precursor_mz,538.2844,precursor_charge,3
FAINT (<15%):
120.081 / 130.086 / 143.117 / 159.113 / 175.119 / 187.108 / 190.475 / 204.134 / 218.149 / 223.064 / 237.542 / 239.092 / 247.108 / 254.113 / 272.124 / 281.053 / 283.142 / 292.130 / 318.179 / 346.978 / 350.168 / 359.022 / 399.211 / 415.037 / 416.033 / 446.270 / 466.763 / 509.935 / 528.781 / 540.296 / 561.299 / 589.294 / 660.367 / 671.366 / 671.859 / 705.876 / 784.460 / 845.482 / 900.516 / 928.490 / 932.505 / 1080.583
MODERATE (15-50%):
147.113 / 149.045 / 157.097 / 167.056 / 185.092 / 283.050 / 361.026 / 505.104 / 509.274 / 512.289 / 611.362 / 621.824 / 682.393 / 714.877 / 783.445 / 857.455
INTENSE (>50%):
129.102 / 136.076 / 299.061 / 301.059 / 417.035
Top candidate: SPSVYFSGKVDKNGK (secure, 99%)
Modifications: none
Formula: C72H113N19O23
Explained intensity: 43%
Bond coverage: 13 of 14
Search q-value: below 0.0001
From protein: DNA-directed RNA polymerase subunit beta (rpoB, A0ABM5M3Q1)
Precursor neutral mass: 1611.831 Da
Order taken from the database: G8-K9
Marked peaks:
  129.102 y1-18
  136.076 Y immonium
  157.097 a2
  714.877 y13^2
  621.824 y11^2
  185.092 b2
  509.274 y14^3
  147.113 y1
  845.482 y8
  932.505 y9
  254.113 b3-18
  130.086 y1-17
  540.296 y10^2
  204.134 y2
  660.367 y6
  561.299 y5
  318.179 y3
  272.124 b3
  350.168 internal SVY
  705.876 y13-18^2
  120.081 F immonium
  466.763 y9^2
  446.270 y4
  187.108 y2-17
  671.366 y12^2
Another precursor seems to contribute: AGYTAVISHR (2+, m/z 537.79): y1 175.119, b3 292.130, y3 399.211, y5 611.362, y7 783.445

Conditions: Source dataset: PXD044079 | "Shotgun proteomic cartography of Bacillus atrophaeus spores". Source organism: Bacillus atrophaeus ATCC 9372. Conditions of this sample: strain: ATCC 9372; material: spores; extract: SDS-PAGE single band, trypsin digest. The peptides result from digestion with trypsin. Instrument = Q Exactive HF.